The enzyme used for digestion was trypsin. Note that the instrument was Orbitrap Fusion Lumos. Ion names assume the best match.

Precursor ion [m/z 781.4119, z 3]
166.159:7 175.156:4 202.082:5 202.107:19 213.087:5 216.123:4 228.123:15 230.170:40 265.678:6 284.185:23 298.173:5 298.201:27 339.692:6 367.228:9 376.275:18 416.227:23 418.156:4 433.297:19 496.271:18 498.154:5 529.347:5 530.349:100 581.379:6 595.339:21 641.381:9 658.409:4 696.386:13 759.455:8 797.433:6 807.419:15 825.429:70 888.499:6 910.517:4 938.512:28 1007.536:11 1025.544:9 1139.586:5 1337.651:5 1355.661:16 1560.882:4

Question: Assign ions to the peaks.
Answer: 202.082 internal SN | 230.170 whole tag | 265.678 y3 2+ | 298.173 b3 2+ | 339.692 b4-H2O 2+ | 367.228 b1 | 376.275 y1 | 418.156 internal SNTD | 433.297 y2 | 496.271 b2 | 530.349 y3 | 595.339 b3 | 641.381 y4-NH3 | 658.409 y4 | 696.386 b4 | 759.455 y5 | 797.433 a5 | 807.419 b5-H2O | 825.429 b5 | 888.499 y6 | 910.517 a6 | 938.512 b6 | 1007.536 b7-H2O | 1025.544 b7 | 1139.586 b8 | 1337.651 b10-H2O | 1355.661 b10

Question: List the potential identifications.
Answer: [+229.1629]-HEVTEISNTDVETQPGK[+229.1629], probability 99%

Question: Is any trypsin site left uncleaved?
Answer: None present.

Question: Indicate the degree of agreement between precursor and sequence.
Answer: The error is -1.2 ppm relative to the theoretical m/z of 781.4128.